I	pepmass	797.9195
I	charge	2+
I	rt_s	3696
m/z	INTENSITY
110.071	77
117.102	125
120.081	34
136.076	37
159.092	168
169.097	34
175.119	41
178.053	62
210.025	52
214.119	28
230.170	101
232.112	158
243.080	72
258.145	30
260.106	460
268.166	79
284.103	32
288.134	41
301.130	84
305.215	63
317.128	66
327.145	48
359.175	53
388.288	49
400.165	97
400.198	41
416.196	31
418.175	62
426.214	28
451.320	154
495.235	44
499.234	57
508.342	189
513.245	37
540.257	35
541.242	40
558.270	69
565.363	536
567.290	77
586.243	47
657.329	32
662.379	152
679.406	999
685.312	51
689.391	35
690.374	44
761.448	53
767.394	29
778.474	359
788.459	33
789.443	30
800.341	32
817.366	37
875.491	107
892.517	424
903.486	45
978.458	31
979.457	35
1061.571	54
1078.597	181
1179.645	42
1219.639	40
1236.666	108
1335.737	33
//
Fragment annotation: y1 +K[TMTpro] = 451.320; y2 +G = 508.342; y3 +G = 565.363; y4 +N = 679.406; y5 +V = 778.474; y6 +N = 892.517; y7 +W = 1078.597; y8 +T = 1179.645; y9 +G = 1236.666; y10 +V = 1335.737; b2 +VC[Carbamidomethyl] = 260.106; b3 +V = 359.175; b4 +G = 416.196; b7 +TWN = 817.366; y4-NH3 = 662.379; y5-NH3 = 761.448; y6-NH3 = 875.491; y7-NH3 = 1061.571; y9-NH3 = 1219.639; b5-H2O = 499.234; b6-H2O = 685.312; b7-NH3 = 800.341; a2 = 232.112; internal NV = 214.119; internal VGT = 258.145; internal TW = 288.134; internal WN = 301.130; internal C[Carbamidomethyl]VG = 317.128; internal WNV = 400.198; internal C[Carbamidomethyl]VGT = 418.175; W immonium = 159.092; whole tag = 305.215
Matches:
  VC[Carbamidomethyl]VGTWNVNGGK[TMTpro] - 99%
Theoretical neutral mass: 1593.8258 Da
Share of listed intensity explained: 75%
Cleavages seen: 10 of 11
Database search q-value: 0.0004
Measured neutral mass: 1593.824 Da
Stretches of unproven order: V1-C2

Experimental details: Species in the dataset: Acyrthosiphon pisum and Mus musculus. The peptides result from digestion with trypsin. Fragmentation: HCD.